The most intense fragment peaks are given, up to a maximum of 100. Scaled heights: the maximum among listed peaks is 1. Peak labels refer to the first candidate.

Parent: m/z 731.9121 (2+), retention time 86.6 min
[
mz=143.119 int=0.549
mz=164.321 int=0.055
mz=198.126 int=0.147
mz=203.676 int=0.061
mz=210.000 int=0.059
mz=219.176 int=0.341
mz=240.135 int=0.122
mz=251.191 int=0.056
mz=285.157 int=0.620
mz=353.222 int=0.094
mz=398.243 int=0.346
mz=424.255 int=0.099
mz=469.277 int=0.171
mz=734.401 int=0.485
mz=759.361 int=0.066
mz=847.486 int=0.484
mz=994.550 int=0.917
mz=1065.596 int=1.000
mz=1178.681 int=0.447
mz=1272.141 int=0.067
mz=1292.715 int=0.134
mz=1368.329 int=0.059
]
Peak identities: 143.12 a1+ | 285.16 b2+ | 398.24 b3+ | 469.28 b4+ | 734.40 y6+ | 847.49 y7+ | 994.55 y8+ | 1065.60 y9+ | 1178.68 y10+ | 1292.72 y11+
Rank 1: (+57.02)-LNLAFIANLFNR
Est. probability: 0.75

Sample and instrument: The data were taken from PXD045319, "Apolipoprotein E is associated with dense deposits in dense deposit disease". organism=Homo sapiens. Enzymatic digestion was performed using trypsin.